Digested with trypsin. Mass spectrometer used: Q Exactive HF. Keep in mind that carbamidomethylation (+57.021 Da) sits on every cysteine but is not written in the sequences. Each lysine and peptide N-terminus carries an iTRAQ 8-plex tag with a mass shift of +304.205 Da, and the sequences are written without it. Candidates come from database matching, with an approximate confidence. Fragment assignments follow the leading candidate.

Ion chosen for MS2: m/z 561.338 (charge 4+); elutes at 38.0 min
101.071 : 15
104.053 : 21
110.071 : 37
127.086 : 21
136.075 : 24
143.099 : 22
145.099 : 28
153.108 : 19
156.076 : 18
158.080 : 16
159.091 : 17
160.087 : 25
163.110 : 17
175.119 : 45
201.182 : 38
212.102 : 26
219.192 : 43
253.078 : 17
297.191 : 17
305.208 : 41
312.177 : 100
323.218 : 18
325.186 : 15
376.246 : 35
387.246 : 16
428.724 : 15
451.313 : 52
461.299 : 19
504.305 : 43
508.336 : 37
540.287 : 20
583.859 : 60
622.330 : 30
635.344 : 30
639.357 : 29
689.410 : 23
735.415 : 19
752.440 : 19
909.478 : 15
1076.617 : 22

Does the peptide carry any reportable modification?
No modifications to list.

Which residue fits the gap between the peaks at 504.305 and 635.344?
The gap amounts to 131.039; the matching residue is methionine (M) at residue mass 131.040.

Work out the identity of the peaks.
312.177 -> y2, 583.859 -> b5++, 175.119 -> y1, 504.305 -> b2, 110.071 -> immonium H, 376.246 -> b1, 622.330 -> y5-NH3, 635.344 -> b3, 639.357 -> y5, 212.102 -> int(PGG), 689.410 -> b8++, 1076.617 -> y10, 104.053 -> immonium M, 540.287 -> y4, 752.440 -> y6, 735.415 -> y6-NH3, 325.186 -> int(PGGI), 101.071 -> immonium Q

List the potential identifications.
- AQMVKPGGILVIDHR: secure, 99%